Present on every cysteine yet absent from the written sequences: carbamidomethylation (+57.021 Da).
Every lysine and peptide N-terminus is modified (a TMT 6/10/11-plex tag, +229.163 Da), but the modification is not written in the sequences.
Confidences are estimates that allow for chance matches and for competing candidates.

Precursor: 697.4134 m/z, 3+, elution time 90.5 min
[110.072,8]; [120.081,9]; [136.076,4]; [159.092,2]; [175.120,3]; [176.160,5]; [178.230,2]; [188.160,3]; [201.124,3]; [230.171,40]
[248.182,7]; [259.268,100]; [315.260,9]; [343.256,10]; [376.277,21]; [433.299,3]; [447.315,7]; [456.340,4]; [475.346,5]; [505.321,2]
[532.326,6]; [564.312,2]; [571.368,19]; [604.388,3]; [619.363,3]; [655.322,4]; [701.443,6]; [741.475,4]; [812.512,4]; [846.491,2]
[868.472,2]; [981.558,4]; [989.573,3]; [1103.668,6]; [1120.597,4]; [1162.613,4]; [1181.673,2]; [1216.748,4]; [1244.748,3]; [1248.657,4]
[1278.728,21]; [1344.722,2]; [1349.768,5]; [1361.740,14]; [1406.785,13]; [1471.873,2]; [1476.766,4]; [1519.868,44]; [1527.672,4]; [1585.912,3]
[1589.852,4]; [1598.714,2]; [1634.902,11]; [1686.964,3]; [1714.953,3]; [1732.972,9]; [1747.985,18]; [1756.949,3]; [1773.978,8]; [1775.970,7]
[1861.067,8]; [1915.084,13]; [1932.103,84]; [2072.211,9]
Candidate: no peptide assigned
Observed mass: 2089.218 Da

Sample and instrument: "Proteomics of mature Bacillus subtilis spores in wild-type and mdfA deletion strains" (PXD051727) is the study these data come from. The sample originates from Bacillus subtilis PY79. The sample: strain: PY79; material: mature spores; extract: high pH reversed-phase peptide fraction; fraction: 5. Protease used: trypsin. Note that the instrument was Orbitrap Fusion.